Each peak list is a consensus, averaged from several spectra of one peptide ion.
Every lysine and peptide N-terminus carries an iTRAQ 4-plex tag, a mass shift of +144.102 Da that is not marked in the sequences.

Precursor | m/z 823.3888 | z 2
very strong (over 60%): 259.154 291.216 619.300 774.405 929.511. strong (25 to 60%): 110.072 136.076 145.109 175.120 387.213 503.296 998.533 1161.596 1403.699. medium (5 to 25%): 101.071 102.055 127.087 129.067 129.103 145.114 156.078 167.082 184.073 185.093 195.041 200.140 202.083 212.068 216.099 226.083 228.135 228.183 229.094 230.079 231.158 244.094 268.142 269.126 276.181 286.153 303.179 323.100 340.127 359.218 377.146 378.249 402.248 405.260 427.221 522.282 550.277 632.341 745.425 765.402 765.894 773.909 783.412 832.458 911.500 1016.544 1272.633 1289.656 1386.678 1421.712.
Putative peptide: NQYS(ph)PSLETVQR
Conf.: confident, 99%
Could also be: n/a
Matched intensity: 63%
Order not shown by the fragments: none
Fragment annotation: 101.071 Imm-Q, 102.055 Imm-E, 136.076 Imm-Y, 145.109 whole tag, 167.082 int PS-H2O, 175.120 y1, 185.093 int PS, 200.140 int VQ-CO, 228.135 int VQ, 231.158 a1, 259.154 b1, 286.153 y2-NH3, 303.179 y2, 359.218 a2, 387.213 b2, 402.248 y3, 427.221 int PSLE, 503.296 y4, 522.282 a3, 550.277 b3, 619.300 b4-H3PO4, 632.341 y5, 745.425 y6, 774.405 p-H3PO4^2, 832.458 y7, 911.500 y8-H2O, 929.511 y8, 998.533 y9-H3PO4, 1161.596 y10-H3PO4, 1289.656 y11-H3PO4

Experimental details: Organism of origin: Plasmodium falciparum. Fragmentation mode: HCD.